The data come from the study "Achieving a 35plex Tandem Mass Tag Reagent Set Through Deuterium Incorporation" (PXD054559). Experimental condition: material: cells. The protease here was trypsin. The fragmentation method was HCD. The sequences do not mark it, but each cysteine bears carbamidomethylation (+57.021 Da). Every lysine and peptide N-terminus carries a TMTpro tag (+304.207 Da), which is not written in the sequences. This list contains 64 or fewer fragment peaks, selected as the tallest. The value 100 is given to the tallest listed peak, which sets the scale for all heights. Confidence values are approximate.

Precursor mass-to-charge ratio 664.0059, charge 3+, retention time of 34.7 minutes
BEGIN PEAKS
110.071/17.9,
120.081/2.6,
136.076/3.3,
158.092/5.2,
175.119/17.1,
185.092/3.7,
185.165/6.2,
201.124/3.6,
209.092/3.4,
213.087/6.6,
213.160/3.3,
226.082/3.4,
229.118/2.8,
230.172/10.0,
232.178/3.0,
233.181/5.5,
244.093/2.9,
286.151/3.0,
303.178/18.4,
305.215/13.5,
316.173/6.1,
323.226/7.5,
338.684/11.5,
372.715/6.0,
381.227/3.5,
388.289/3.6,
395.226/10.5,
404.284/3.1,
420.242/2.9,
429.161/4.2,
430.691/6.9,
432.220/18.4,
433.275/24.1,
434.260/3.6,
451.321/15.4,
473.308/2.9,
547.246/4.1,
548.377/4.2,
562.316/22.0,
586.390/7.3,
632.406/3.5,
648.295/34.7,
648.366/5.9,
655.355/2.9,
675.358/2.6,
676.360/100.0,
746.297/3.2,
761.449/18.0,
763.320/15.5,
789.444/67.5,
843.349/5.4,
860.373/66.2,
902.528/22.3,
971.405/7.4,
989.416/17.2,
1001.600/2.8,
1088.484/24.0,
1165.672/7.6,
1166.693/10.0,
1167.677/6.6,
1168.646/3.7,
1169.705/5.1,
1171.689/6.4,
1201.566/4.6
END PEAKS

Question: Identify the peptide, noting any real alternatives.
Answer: QENILVEPDTDEQR - 99%

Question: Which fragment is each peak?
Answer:
175.119 → y1
303.178 → y2
432.220 → y3
547.246 → y4
648.295 → y5
763.320 → y6
860.373 → y7
430.691 → y7²⁺
989.416 → y8
1088.484 → y9
1201.566 → y10
433.275 → b1
562.316 → b2
676.360 → b3
789.444 → b4
902.528 → b5
1001.600 → b6
158.092 → y1-NH3
286.151 → y2-NH3
746.297 → y6-NH3
843.349 → y7-NH3
971.405 → y8-H2O
648.366 → a3
761.449 → a4
185.092 → internal PD-CO
185.165 → internal LV-CO
201.124 → internal VE-CO
213.087 → internal PD
213.160 → internal LV
226.082 → internal EN-H2O
229.118 → internal VE
244.093 → internal EN
429.161 → internal PDTD
305.215 → whole tag

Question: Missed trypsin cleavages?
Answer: Zero.

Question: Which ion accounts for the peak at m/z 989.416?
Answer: mz=989.416; ion=y8; description=the last 8 residues (EPDTDEQR), charge 1+

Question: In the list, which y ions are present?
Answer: y1, y2, y3, y4, y5, y6, y7, y8, y9 and y10.

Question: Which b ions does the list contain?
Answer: b1, b2, b3, b4, b5 and b6.